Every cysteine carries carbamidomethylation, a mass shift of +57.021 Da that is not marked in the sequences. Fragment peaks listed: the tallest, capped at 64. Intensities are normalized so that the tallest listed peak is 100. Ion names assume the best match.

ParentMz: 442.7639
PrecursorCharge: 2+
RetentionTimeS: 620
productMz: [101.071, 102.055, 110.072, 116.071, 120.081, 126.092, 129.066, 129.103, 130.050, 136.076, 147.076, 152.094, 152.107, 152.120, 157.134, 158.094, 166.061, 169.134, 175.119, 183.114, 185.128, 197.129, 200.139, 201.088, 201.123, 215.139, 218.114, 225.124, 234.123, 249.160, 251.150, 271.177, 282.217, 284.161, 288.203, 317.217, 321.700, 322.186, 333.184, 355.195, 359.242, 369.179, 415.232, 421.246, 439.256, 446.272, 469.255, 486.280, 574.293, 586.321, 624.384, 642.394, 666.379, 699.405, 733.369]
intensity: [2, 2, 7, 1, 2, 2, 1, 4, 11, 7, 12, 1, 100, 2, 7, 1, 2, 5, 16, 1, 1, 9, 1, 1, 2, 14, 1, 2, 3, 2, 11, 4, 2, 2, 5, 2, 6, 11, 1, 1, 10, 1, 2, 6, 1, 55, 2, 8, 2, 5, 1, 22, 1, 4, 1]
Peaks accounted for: y1+ = 175.12, y2+ = 288.20, y3+ = 359.24, y4+ = 446.27, y5+ = 642.39, y5++ = 321.70, b3+ = 439.26, y1-NH3+ = 158.09, y2-NH3+ = 271.18, y5-H2O+ = 624.38, b2-H2O+ = 225.12, b3-H2O+ = 421.25, a1+ = 102.06, a2+ = 215.14, internal K[Crotonyl]SA = 355.20
Best candidate: ELK[Crotonyl]SAIR
Conf.: very strong, 99%
Other contenders: -
Molecular formula: C39H69N11O12
Calculated mass: 883.5127 Da
Precursor mass error: +0.6 ppm
Cleavages seen: 5 of 6
From protein: Trigger factor (tig, P0A851)
Position in protein: 277-283
Taxon: Escherichia coli
Neutral mass: 883.513 Da

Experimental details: Sample source (organism): Escherichia coli. Experimental condition: material: whole-cell protein; genotype: wild type; extract: crotonyl-lysine peptide enrichment. Digestion protease: trypsin. Spectra were acquired by HCD fragmentation; the instrument was Q Exactive.